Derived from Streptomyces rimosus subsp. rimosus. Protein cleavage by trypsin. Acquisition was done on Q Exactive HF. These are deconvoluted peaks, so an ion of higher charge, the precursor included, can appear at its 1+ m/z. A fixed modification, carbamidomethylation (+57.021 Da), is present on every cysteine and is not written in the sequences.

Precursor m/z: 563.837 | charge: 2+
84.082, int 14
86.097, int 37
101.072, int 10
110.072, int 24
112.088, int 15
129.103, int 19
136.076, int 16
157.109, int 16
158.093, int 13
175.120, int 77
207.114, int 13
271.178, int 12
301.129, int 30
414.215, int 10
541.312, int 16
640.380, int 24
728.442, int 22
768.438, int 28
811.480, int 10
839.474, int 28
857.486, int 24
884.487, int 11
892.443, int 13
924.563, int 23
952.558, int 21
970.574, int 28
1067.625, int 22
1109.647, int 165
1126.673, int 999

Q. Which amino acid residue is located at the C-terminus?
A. Arginine, symbol R.

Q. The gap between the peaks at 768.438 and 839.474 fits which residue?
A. Difference 71.036, in line with alanine (A) (residue mass 71.037).

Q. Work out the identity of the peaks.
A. 86.097: imm(L/I) | 101.072: imm(Q) | 112.088: imm(R-NH3) | 157.109: y1-H2O | 158.093: y1-NH3 | 175.120: y1 | 271.178: y2-NH3 | 541.312: b5 | 640.380: b6 | 728.442: y7 | 768.438: b7 | 811.480: a8 | 839.474: b8 | 857.486: y8 | 924.563: a9 | 952.558: b9 | 970.574: y9 | 1126.673: prec

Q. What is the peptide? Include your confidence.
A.
#1 RLEAAVQALR (confidence 99%)

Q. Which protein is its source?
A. Catalase (bca2, A0ABY3YYN6), residues 483 to 492.

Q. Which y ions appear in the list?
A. y1, y7, y8 and y9.

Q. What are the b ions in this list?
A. b5, b6, b7, b8 and b9.